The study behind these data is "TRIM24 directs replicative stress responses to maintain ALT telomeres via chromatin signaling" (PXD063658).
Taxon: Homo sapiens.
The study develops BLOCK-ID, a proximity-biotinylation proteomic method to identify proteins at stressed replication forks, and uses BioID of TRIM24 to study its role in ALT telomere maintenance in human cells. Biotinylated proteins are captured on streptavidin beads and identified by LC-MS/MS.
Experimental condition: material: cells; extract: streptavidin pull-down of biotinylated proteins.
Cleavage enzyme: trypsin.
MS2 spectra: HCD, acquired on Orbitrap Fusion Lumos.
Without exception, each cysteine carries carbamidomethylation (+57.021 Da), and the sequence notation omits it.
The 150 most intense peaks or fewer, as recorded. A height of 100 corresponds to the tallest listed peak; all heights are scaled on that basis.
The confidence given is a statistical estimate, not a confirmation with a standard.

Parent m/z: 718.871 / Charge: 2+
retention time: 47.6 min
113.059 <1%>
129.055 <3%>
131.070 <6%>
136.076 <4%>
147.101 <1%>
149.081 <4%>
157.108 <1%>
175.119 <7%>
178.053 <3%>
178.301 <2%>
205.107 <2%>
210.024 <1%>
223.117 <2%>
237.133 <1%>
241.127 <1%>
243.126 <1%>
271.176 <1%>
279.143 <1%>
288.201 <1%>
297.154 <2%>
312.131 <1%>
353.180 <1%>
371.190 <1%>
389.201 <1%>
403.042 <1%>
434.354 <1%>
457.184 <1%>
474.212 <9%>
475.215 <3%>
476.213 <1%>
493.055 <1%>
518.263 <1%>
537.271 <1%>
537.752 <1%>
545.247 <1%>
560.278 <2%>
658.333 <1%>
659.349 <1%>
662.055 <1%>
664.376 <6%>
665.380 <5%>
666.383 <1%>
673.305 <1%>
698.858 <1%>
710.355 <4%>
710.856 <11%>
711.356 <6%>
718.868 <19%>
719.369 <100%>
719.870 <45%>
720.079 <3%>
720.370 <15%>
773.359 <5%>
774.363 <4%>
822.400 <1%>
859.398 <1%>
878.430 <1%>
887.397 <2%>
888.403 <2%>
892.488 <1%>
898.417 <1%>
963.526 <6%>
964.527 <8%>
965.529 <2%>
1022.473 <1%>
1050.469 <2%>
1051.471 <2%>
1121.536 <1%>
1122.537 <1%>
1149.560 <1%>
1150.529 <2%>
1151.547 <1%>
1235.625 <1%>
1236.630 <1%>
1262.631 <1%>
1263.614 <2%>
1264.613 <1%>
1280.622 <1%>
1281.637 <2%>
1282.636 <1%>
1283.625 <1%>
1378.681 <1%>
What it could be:
1. RMADALDNYVIR (secure)
Mods: none
Monoisotopic mass: 1435.7242 Da
Explained intensity: 28%
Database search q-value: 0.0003
Protein match: Propionyl-CoA carboxylase alpha chain, mitochondrial (PCCA, P05165)
Protein positions: 465-476
Neutral mass: 1435.727 Da
Residues whose order the peaks leave open: M2-D4
Peak identities:
175.119 y1
288.201 y2
664.376 y5
892.488 y7
963.526 y8
1280.622 y11
474.212 b4
545.247 b5
658.333 b6
773.359 b7
887.397 b8
1050.469 b9
1262.631 b11
157.108 y1-18
271.176 y2-17
1263.614 y11-17
457.184 b4-17
1022.473 a9
710.355 precursor-17^2
718.868 precursor^2
371.190 int(ADAL)
136.076 immonium Y
475.215 b4 M+1
665.380 y5 M+1
666.383 y5 M+2
774.363 b7 M+1
888.403 b8 M+1
1051.471 b9 M+1
1264.613 y11-17 M+1